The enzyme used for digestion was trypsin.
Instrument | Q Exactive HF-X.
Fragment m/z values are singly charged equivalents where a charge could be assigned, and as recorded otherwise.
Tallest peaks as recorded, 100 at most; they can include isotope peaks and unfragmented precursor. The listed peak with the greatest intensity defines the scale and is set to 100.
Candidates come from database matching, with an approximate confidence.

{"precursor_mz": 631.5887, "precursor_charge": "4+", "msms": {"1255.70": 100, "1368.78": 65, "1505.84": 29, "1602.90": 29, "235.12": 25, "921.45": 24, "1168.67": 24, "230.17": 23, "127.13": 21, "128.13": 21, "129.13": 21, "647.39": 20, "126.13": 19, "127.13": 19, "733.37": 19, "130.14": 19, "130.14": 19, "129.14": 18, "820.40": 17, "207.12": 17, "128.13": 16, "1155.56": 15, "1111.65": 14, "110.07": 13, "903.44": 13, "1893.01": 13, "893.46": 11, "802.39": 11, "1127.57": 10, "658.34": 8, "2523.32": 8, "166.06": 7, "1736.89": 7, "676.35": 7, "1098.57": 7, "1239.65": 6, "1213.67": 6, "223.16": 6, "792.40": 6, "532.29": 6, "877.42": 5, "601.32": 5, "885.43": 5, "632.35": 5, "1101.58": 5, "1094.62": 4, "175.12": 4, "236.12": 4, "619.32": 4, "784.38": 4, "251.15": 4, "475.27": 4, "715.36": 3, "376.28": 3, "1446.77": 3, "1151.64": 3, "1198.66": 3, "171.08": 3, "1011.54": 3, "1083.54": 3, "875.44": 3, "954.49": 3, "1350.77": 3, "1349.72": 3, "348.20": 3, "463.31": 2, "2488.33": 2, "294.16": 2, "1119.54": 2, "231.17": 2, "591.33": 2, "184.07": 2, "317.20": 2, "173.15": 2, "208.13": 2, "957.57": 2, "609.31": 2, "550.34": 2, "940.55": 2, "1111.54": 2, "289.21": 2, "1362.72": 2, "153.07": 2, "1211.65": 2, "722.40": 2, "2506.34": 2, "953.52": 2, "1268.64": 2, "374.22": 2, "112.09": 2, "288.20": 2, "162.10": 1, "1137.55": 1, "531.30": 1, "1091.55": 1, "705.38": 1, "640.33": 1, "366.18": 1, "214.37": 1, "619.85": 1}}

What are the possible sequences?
{"[TMT6plex]-SGTGSGGSTPHISGPGPGRPSSK[TMT6plex]": 0.99}

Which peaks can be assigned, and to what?
110.07: imm H | 112.09: imm R-NH3 | 126.13: reporter ion | 127.13: reporter ion | 127.13: reporter ion | 128.13: reporter ion | 128.13: reporter ion | 129.13: reporter ion | 129.14: reporter ion | 130.14: reporter ion | 130.14: reporter ion | 207.12: int(PH-CO) | 208.13: int(PH-CO)+i | 223.16: y2-H2O²⁺ | 230.17: intact tag | 231.17: intact tag+i | 235.12: int(PH) | 236.12: int(PH)+i | 251.15: int(HI) | 289.21: a1 | 317.20: b1 | 348.20: int(PHI) | 374.22: b2 | 376.28: y1 | 463.31: y2 | 475.27: b3 | 532.29: b4 | 550.34: y3 | 591.33: a5 | 601.32: b5-H2O | 619.32: b5 | 647.39: y4 | 658.34: b6-H2O | 676.35: b6 | 705.38: a7 | 715.36: b7-H2O | 733.37: b7 | 792.40: a8 | 802.39: b8-H2O | 820.40: b8 | 893.46: a9 | 903.44: b9-H2O | 921.45: b9 | 940.55: y7-NH3 | 957.57: y7 | 1094.62: y9-NH3 | 1111.65: y9 | 1127.57: a11 | 1137.55: b11-H2O | 1151.64: y10-NH3 | 1155.56: b11 | 1168.67: y10 | 1255.70: y11 | 1268.64: b12 | 1350.77: y12-H2O | 1368.78: y12 | 1505.84: y13 | 1602.90: y14

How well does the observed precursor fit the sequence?
The calculated m/z is 631.5884, so the error is +0.5 ppm.

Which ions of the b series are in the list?
b1, b2, b3, b4, b5, b6, b7, b8, b9, b11 and b12.

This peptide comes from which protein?
BCL11 transcription factor A (BCL11A, Q9H165), residues 714 to 736.

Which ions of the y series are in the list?
y1, y2, y3, y4, y7, y9, y10, y11, y12, y13 and y14.